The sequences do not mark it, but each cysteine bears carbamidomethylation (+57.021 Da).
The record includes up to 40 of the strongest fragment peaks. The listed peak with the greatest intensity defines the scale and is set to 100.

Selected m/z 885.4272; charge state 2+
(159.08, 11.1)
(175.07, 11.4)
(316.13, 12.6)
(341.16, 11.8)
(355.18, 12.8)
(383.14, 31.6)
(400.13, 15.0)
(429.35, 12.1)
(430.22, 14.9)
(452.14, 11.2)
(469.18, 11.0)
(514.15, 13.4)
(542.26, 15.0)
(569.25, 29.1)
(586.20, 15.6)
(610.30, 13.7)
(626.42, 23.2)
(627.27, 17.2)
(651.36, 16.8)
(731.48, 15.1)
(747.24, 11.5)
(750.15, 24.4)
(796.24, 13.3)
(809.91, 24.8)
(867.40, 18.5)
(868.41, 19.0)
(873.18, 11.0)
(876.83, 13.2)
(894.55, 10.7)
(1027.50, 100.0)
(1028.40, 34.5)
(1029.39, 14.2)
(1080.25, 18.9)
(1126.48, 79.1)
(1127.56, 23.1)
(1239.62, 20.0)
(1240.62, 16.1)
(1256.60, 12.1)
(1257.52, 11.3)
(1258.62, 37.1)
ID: QSNSNLVCSEYVTLR, 90%
Mods: only the fixed ones; Formula: C73H120N22O27S; Calculated monoisotopic mass: 1768.8414 Da; Precursor error: -0.9 ppm; Explained intensity: 45%; Bonds covered: 6 of 14; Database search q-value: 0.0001; Source protein: OpcA protein (Tery_4316, Q10WR3); Residues: 167-181; Residues whose order the peaks leave open: Q1-N5, S9-E10, Y11-L14
Identified fragments:
175.07	y1
400.13	b4-NH3
514.15	b5-NH3
626.42	b6-H2O
651.36	y5
867.40	y7
1027.50	y8
1028.40	y8 13C
1126.48	y9
1127.56	y9 13C
1239.62	y10
1240.62	y10 13C

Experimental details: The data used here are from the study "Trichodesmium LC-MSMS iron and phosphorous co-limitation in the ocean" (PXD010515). The sample was sourced from Trichodesmium erythraeum IMS101. Trichodesmium erythraeum IMS101 was grown under replete, iron-limited, phosphorus-limited and Fe/P co-limited conditions. Cell lines had been selected under 380 or 750 ppm CO2 for about 7 years. The study compares label-free proteomes across nutrient and CO2 treatments with three biological replicates each. Recorded for this sample: strain: IMS101. The protein sample was treated with trypsin for digestion. The mass spectrometer used for acquisition was Orbitrap Fusion. Fragment tolerance: 0.5 m/z.